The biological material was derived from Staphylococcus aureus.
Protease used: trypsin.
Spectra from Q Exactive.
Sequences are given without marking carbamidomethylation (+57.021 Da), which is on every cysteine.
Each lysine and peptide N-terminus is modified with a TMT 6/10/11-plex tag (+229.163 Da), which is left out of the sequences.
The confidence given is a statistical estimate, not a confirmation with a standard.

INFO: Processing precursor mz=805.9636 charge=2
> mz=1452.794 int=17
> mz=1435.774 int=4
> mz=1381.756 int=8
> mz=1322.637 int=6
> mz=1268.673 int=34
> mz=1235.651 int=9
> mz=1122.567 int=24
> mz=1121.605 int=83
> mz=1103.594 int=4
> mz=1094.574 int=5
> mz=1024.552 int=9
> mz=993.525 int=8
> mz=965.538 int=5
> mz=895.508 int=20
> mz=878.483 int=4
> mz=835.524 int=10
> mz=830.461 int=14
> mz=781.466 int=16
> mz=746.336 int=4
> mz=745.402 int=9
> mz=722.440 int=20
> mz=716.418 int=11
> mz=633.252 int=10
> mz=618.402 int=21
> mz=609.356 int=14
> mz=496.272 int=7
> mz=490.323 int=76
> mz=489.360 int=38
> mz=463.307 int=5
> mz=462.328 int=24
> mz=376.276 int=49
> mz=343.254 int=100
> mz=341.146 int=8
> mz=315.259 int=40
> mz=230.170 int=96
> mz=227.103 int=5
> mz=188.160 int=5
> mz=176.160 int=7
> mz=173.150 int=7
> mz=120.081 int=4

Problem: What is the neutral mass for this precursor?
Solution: 1609.913 Da, found by subtracting 1.00728 from the m/z and multiplying the difference by 2.

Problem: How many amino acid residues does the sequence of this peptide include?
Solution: Residue count: 9.

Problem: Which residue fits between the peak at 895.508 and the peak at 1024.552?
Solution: Here the gap is 129.044, a match for glutamate (E) with its residue mass of 129.043.

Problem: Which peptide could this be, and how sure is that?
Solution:
- LFPENYEIK, 99%

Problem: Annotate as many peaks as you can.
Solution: 343.254 is b1, 230.170 is tag ion, 1121.605 is y7, 490.323 is b2, 376.276 is y1, 315.259 is a1, 489.360 is y2, 1268.673 is y8, 462.328 is a2, 1122.567 is b7, 618.402 is y3, 895.508 is y5, 781.466 is y4, 830.461 is b5, 716.418 is b4, 633.252 is int. PENYE, 1235.651 is b8, 1024.552 is y6, 993.525 is b6, 341.146 is int. PEN, 1094.574 is a7, 227.103 is int. PE, 1103.594 is y7-18, 746.336 is int. PENYEI, 120.081 is imm(F), 878.483 is y5-17

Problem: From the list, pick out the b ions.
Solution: b1, b2, b4, b5, b6, b7 and b8.